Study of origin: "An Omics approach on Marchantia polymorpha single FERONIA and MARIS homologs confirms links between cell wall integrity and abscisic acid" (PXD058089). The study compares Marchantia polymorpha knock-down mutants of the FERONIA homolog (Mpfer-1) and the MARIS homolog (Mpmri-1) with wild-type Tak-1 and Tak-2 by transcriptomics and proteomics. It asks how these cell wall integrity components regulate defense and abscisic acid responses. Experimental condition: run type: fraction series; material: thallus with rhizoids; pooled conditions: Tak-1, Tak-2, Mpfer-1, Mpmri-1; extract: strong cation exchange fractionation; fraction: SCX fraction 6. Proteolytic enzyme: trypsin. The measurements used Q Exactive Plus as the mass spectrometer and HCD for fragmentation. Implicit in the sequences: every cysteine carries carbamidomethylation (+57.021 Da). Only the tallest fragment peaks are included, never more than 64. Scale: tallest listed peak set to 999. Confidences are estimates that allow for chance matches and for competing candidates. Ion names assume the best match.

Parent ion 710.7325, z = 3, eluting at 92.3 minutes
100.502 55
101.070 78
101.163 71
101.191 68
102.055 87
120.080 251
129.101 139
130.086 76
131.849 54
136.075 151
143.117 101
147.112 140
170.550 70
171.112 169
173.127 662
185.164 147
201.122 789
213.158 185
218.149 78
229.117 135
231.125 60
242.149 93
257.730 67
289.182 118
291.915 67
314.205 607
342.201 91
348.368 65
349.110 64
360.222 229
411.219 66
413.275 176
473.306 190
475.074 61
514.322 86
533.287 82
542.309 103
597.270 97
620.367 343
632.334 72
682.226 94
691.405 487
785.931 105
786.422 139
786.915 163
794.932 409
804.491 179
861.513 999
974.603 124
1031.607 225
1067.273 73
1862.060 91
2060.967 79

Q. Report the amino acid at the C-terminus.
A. K = lysine.

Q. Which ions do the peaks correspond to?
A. imm(E) 102.055, imm(F) 120.080, y1-H2O 129.101, y1-NH3 130.086, int(GI-CO) 143.117, y1 147.112, int(GI) 171.112, a2 173.127, int(LV-CO) 185.164, b2 201.122, int(LV) 213.158, y2 218.149, int(VE) 229.117, int(GLA) 242.149, y3 289.182, b3 314.205, int(LVE) 342.201, y4 360.222, b4 413.275, y5 473.306, a5 514.322, b5 542.309, y6 620.367, y7 691.405, y17-H2O++ 785.931, y17-NH3++ 786.422, y17++ 794.932, y8 804.491, y9 861.513, y10 974.603, y11 1031.607

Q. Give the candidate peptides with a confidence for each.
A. SILVEPTSGNTGIGLAFIAAAK
P(correct): 0.99

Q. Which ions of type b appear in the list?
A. b2, b3, b4 and b5.

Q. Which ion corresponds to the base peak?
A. The ion observed at m/z 861.513 is y9. It represents the last 9 residues (GLAFIAAAK), charge 1+.

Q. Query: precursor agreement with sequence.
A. Calculated m/z: 710.7317; error: +1.1 ppm.

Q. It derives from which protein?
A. Cysteine synthase (AXG93_4510s1100, A0A176WGR1), residues 250 to 271.